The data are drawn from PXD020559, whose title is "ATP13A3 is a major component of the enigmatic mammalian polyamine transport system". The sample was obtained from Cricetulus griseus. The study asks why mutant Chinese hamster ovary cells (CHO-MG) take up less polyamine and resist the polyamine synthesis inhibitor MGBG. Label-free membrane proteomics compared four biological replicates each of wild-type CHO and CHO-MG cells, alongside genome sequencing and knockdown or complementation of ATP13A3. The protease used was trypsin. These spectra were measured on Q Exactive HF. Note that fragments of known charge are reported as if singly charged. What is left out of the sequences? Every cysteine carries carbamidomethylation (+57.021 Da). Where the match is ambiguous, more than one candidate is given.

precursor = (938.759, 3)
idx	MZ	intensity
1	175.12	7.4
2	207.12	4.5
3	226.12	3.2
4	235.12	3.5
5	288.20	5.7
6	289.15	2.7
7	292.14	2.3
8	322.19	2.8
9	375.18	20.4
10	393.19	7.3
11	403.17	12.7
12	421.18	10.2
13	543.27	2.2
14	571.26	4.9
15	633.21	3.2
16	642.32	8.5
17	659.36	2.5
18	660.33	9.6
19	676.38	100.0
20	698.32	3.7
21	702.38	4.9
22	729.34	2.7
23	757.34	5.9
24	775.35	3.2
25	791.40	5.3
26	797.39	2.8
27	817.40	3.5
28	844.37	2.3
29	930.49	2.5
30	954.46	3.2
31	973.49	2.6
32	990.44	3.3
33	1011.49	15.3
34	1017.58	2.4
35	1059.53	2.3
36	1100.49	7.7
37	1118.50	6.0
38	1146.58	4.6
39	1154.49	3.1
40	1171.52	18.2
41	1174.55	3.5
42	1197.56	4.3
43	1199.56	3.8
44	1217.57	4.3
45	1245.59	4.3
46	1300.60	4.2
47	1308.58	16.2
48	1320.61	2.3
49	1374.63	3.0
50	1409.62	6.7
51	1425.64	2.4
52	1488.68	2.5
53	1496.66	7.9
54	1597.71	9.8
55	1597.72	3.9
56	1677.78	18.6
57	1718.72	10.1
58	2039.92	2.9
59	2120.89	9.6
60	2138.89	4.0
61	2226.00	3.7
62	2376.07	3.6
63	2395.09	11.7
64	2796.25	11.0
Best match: EGPHPAWSQQVTSTHCGYDPSGLFR
Reliability: 99%
Calculated mass: 2813.2616 Da | Share of listed intensity explained: 66% | Bond coverage: 16 of 24 | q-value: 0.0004 | Residues whose order the peaks leave open: E1-H4, P5-A6, S8-Q9, P20-L23
Fragment matches:
| m/z | ion |
|---|---|
| 175.12 | y1 |
| 322.19 | y2 |
| 676.38 | y6 |
| 791.40 | y7 |
| 954.46 | y8 |
| 1011.49 | y9 |
| 1171.52 | y10 |
| 1308.58 | y11 |
| 1409.62 | y12 |
| 1496.66 | y13 |
| 1597.71 | y14 |
| 2039.92 | y18 |
| 2226.00 | y19 |
| 421.18 | b4 |
| 775.35 | b7 |
| 990.44 | b9 |
| 1118.50 | b10 |
| 1217.57 | b11 |
| 2138.89 | b19 |
| 1154.49 | y10-NH3 |
| 2376.07 | y21-H2O |
| 403.17 | b4-H2O |
| 571.26 | b6-H2O |
| 757.34 | b7-H2O |
| 844.37 | b8-H2O |
| 1100.49 | b10-H2O |
| 1199.56 | b11-H2O |
| 1300.60 | b12-H2O |
| 1488.68 | b14-H2O |
| 2120.89 | b19-H2O |
| 393.19 | a4 |
| 207.12 | int PH-CO |
| 235.12 | int PH |
| 292.14 | int GPH |
| 698.32 | int PAWSQQ |